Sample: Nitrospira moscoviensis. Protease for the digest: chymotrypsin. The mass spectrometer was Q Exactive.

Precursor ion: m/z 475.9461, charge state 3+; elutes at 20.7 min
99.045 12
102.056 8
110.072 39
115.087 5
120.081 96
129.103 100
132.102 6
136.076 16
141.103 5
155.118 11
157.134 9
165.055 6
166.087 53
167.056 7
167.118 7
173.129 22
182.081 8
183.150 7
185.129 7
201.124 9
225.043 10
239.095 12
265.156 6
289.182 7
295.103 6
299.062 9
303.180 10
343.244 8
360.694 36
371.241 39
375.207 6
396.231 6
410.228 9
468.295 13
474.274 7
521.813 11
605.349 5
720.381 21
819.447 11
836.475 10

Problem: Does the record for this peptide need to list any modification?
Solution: Negative.

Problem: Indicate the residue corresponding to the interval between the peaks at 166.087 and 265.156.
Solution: The gap comes to 99.069. The residue that fits is valine (V), residue mass 99.068.

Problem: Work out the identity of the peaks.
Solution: y1 +F = 166.09, y2 +V = 265.16, b3 +RTL = 371.24, b4 +P = 468.30, b5 +H = 605.35, b5 2+ = 303.18, b6 +D = 720.38, b6 2+ = 360.69, b7 +V = 819.45, b7 2+ = 410.23, b8 2+ +K = 474.27, b9-H2O 2+ = 521.81, a3 = 343.24, internal-TV-CO = 173.13, internal-TV = 201.12, immonium H = 110.07, immonium F = 120.08

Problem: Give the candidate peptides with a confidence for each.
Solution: RTLPHDVKITVF (near certain)

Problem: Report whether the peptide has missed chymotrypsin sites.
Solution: No, none.

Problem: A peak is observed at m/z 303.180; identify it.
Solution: That peak, m/z 303.180, is b5 2+: the first 5 residues (RTLPH), charge 2+.